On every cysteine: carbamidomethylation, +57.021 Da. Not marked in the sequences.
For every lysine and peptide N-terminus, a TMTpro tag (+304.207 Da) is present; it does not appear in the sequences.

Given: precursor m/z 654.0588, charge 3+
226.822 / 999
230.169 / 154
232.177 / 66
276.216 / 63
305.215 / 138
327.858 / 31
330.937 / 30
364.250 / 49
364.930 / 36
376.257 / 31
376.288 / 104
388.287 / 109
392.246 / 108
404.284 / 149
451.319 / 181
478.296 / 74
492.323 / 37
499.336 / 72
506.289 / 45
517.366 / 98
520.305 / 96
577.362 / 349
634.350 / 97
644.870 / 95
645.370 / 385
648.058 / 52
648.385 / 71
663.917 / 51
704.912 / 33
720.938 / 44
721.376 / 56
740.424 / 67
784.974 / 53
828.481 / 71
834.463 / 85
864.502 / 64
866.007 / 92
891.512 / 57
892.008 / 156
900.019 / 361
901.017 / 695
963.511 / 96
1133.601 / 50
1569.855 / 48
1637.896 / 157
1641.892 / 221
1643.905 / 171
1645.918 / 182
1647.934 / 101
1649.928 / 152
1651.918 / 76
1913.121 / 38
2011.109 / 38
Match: SQNSLENKK (0.99)
Molecular formula: C66[13C]21H149N17[15N]6O26
Theoretical neutral mass: 1959.1571 Da
Mass error: -1.3 ppm
Intensity explained: 18%
Bonds covered: 7 of 8
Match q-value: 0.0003
From protein: PilZ domain-containing protein (Bd0760, Q6MPT1)
Protein's organism: Bdellovibrio bacteriovorus
Assigned peaks:
451.319 y1
499.336 y3 2+
663.917 y6 2+
720.938 y7 2+
784.974 y8 2+
392.246 b1
520.305 b2
634.350 b3
721.376 b4
834.463 b5
963.511 b6
364.250 a1
648.058 parent-H2O 3+
648.385 parent-NH3 3+
305.215 tag ion

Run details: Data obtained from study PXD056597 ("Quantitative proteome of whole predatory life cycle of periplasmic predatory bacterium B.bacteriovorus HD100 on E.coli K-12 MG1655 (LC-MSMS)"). Species sampled: Bdellovibrio bacteriovorus HD100. Conditions of this sample: strain: HD100 and K-12 MG1655; material: cell pellet; genotype: wild type; medium: Ca/HEPES buffer. Cleaved with trypsin. The measurements were made on Orbitrap Fusion Lumos.